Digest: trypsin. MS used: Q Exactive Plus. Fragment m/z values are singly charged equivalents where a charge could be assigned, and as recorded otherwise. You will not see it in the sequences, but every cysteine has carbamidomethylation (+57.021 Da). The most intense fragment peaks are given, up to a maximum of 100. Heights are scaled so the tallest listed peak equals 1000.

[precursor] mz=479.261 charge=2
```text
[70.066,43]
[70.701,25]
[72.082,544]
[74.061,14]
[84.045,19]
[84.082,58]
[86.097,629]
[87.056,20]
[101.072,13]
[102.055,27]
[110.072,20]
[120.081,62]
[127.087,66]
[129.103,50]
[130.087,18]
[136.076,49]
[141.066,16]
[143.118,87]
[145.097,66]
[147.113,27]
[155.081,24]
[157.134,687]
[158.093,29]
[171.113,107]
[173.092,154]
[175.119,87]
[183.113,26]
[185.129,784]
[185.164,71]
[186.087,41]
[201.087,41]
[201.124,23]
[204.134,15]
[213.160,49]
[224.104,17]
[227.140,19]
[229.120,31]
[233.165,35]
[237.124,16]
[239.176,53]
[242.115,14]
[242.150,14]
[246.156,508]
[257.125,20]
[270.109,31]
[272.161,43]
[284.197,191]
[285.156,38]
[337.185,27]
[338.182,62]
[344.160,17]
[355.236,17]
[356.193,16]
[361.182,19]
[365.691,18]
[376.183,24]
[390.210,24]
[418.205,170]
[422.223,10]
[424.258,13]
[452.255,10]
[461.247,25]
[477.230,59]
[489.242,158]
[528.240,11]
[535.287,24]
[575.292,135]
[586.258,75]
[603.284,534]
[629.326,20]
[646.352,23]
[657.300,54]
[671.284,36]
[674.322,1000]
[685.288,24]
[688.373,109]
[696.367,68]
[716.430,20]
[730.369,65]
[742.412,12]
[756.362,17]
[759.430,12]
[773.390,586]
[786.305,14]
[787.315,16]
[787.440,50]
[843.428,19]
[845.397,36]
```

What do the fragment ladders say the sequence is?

Precursor m/z 479.261, charge 2+, neutral mass 956.507 Da.

y ions: C-terminus first, starting mass water plus a proton (19.018):
y1 175.119: +156.101 = R
y2 246.156: +71.037 = A
y3 361.182: +115.026 = D
y4 418.205: +57.023 = G
y5 489.242: +71.037 = A
y6 603.284: +114.042 = N
y7 674.322: +71.038 = A
y8 773.390: +99.068 = V
Mass difference, last y ion to MH+: 184.12 = a mass that would fit A + L/I

From a start of one proton (1.007), the b ions read from the N-terminal end:
b2 185.129: +184.122 = a mass that would fit A + L/I
b3 284.197: +99.068 = V
b4 355.236: +71.039 = A

These steps get as far as [184.122 Da]VANAGDAR, leaving the gaps open.

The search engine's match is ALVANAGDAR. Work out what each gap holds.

The gap of 184.122 is AL, calculated 184.121.
Peptide mass: 956.504 Da (calculated).

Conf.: almost certain, 99%
Interpreted peaks: [(674.322, "y7"), (185.129, "b2"), (157.134, "a2"), (86.097, "L/I immonium"), (773.390, "y8"), (72.082, "V immonium"), (603.284, "y6"), (246.156, "y2"), (284.197, "b3"), (418.205, "y4"), (489.242, "y5"), (171.113, "int VA"), (143.118, "int VA-CO"), (175.119, "y1"), (586.258, "y6-NH3"), (185.164, "int LV-CO"), (657.300, "y7-NH3"), (213.160, "int LV"), (186.087, "int AN"), (285.156, "int VAN"), (158.093, "y1-NH3"), (257.125, "int ANA"), (87.056, "N immonium"), (361.182, "y3"), (355.236, "b4"), (344.160, "y3-NH3"), (756.362, "y8-NH3"), (356.193, "int VANA"), (452.255, "b5-NH3")]